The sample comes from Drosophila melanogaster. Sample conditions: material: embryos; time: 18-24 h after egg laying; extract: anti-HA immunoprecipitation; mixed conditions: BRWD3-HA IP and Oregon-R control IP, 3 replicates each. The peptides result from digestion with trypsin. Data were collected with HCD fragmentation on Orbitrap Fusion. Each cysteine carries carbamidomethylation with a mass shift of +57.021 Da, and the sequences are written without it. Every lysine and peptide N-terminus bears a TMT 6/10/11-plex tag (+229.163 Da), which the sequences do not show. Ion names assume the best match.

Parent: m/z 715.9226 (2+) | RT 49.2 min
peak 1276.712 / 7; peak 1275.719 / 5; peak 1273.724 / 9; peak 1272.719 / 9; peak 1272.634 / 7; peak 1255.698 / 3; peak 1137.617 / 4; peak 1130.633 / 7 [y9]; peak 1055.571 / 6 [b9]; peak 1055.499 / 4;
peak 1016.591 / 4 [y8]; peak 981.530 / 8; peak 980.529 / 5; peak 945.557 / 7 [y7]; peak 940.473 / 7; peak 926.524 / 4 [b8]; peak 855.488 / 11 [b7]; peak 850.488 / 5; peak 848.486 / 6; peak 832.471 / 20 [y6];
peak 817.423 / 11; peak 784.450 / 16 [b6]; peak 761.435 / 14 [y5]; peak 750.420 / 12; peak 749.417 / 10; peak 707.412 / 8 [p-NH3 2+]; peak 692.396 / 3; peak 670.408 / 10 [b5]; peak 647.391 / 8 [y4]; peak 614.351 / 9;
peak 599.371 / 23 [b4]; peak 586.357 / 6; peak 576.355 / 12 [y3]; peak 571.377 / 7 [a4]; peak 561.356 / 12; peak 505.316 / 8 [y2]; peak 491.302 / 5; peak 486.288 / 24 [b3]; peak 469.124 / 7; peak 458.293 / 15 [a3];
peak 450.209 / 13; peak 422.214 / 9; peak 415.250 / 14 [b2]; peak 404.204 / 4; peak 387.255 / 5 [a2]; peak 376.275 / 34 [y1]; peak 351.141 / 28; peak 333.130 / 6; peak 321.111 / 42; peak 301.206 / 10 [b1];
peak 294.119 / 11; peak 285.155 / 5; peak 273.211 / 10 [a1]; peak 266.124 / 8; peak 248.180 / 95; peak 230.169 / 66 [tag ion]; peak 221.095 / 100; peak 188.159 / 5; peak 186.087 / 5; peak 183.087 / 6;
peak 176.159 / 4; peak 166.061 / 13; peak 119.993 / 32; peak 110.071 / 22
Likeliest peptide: ANAIANAAEK (confidence 0.99)
Mods: only the fixed ones | Chemical formula: C56[13C]8H109N15[15N]2O19 | Mass error: +0.8 ppm | Matched intensity: 38% | Observed mass: 1429.831 Da | Residues whose order the peaks leave open: none